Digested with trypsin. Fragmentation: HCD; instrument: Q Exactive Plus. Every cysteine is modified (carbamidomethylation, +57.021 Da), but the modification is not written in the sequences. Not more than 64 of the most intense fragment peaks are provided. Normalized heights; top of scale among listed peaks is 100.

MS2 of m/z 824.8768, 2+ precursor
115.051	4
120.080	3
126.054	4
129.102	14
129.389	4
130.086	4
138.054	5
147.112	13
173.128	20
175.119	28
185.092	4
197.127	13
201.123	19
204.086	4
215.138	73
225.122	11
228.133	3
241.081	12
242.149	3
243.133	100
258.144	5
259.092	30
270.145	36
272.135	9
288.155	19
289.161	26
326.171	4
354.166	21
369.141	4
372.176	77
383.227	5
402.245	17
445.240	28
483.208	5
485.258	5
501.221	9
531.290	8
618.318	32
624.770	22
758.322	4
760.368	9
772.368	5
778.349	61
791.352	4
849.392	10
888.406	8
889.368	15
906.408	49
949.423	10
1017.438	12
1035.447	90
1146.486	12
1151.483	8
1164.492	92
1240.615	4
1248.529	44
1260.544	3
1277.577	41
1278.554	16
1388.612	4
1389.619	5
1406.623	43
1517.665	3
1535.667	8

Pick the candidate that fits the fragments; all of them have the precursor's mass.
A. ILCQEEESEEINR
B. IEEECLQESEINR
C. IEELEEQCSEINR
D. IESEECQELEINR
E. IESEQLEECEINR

Choice C, IEELEEQCSEINR.

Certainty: firm, 99%
Explained peaks:
175.119 y1
289.161 y2
402.245 y3
531.290 y4
618.318 y5
778.349 y6
906.408 y7
1035.447 y8
1164.492 y9
1277.577 y10
1406.623 y11
1535.667 y12
243.133 b2
372.176 b3
485.258 b4
272.135 y2-NH3
1017.438 y8-H2O
1146.486 y9-H2O
1260.544 y10-NH3
1388.612 y11-H2O
225.122 b2-H2O
354.166 b3-H2O
215.138 a2
228.133 internal IN
241.081 internal EE-H2O
259.092 internal EE
501.221 internal EELE
1389.619 y11-H2O isotope